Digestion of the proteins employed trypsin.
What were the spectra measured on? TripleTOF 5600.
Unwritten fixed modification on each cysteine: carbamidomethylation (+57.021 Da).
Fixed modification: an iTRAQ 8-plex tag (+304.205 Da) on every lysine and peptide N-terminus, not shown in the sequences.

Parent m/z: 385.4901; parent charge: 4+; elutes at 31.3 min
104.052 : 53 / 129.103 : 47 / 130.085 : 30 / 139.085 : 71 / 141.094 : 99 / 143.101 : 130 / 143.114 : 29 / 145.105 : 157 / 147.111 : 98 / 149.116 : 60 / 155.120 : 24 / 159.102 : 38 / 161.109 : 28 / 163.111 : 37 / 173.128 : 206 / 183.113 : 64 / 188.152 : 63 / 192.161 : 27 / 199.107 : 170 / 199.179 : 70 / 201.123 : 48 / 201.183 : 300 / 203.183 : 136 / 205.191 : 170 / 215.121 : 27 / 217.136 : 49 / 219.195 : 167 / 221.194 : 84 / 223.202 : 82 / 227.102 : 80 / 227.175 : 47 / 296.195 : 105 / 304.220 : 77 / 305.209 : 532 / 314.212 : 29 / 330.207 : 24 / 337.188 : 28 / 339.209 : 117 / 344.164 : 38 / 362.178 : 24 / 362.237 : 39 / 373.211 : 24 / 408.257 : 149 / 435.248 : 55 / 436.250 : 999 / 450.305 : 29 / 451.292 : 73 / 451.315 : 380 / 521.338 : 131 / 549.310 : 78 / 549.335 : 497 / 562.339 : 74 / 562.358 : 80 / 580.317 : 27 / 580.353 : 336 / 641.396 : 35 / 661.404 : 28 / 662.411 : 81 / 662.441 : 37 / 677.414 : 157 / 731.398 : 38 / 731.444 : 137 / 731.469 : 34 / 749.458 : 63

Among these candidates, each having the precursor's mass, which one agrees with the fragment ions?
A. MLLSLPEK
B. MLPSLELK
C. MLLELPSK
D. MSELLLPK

(A)
Ion matches (b and y): 8 for A, 3 for B, 4 for C and 2 for D.

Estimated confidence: near certain
Annotated peaks: 451.32 [y1] | 580.35 [y2] | 677.41 [y3] | 339.21 [y3++] | 436.25 [b1] | 549.34 [b2] | 662.41 [b3] | 749.46 [b4] | 562.36 [y2-H2O] | 330.21 [y3-H2O++] | 731.44 [b4-H2O] | 408.26 [a1] | 521.34 [a2] | 173.13 [internal-LS-CO] | 183.11 [internal-LS-H2O] | 199.11 [internal-PE-CO] | 199.18 [internal-LL-CO] | 201.12 [internal-LS] | 227.10 [internal-PE] | 227.18 [internal-LL] | 104.05 [M immonium] | 305.21 [cleaved tag]